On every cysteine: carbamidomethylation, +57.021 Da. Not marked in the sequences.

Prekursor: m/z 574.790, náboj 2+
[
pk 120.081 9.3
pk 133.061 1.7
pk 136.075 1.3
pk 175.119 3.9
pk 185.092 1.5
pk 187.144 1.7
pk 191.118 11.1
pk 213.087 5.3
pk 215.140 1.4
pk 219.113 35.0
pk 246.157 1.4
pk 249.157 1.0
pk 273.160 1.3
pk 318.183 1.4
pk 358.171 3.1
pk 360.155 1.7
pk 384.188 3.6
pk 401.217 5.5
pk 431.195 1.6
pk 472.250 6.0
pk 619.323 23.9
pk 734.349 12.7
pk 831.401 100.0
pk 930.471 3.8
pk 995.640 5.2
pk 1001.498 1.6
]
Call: FAVPDFAPER
Reliability: 99%
Alternatives: nothing close
Chemical formula: C54H77N13O15 | Calculated mass: 1147.5662 Da | Bonds covered: 8 of 9 | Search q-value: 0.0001 | Source protein: Exocyst complex component 8 (LOC113502834, A0A7E5WI46) | Protein positions: 9-18 | Measured neutral mass: 1147.565 Da
Peaks accounted for:
imm. F	120.081
y1	175.119
int(PD-CO)	185.092
a2	191.118
int(PD)	213.087
b2	219.113
b3	318.183
int(PDF)	360.155
y3-NH3	384.188
y3	401.217
int(PDFA)	431.195
y4	472.250
y5	619.323
y6	734.349
y7	831.401
y8	930.471
y9	1001.498

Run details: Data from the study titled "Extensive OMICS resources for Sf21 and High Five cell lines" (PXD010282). Species in the dataset: Spodoptera frugiperda and Trichoplusia ni. Experimental condition: strain: High Five; material: cells; extract: tryptic peptides, high pH reversed-phase prefractionated; method: MaxQuant Andromeda peak list, HCD FTMS. For digestion, trypsin was used. Where isotope peaks gave a fragment's charge, it was converted to its singly charged m/z.